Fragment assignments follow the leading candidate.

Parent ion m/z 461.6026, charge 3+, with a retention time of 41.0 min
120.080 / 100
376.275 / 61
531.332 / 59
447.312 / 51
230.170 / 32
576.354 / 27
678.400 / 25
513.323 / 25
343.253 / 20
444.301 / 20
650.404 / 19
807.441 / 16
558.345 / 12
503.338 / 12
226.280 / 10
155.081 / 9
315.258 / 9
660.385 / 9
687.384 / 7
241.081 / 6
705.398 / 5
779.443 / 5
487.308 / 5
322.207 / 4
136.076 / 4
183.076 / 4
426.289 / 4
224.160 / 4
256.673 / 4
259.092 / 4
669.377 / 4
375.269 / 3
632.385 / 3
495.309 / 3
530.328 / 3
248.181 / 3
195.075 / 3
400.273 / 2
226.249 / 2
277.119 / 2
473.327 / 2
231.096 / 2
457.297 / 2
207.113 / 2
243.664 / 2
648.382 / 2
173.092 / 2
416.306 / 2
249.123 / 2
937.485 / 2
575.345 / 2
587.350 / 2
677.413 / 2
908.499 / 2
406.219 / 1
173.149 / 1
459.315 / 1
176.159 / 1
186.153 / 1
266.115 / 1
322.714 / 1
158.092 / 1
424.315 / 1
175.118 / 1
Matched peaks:
  376.275 y1
  447.312 y2
  224.160 y2++
  576.354 y3
  705.398 y4
  343.253 b1
  444.301 b2
  531.332 b3
  678.400 b4
  807.441 b5
  558.345 y3-H2O
  687.384 y4-H2O
  426.289 b2-H2O
  513.323 b3-H2O
  660.385 b4-H2O
  315.258 a1
  416.306 a2
  503.338 a3
  650.404 a4
  779.443 a5
  231.096 internal EE-CO
  241.081 internal EE-H2O
  249.123 internal FE-CO
  259.092 internal EE
  277.119 internal FE
  120.080 imm. F
  230.170 whole tag
Top candidate: [TMT6plex]-ITSFEEAK[TMT6plex]
ID confidence: 99%
Other possibilities: none
Modified residues: a TMT 6/10/11-plex tag on the N-terminus and a TMT 6/10/11-plex tag on K8
Precursor error: +0.1 ppm
Intensity explained: 84%
Bonds covered: 7 of 7
Protein match: Protein phosphatase 3 catalytic subunit alpha (PPP3CA, Q08209)
Location: 467-474
Protein's organism: Homo sapiens

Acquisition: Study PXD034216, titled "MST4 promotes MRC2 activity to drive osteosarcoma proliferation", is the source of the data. The sample material stems from Homo sapiens. The digestion used trypsin. For these measurements the instrument was Orbitrap Fusion and fragmentation was done by HCD.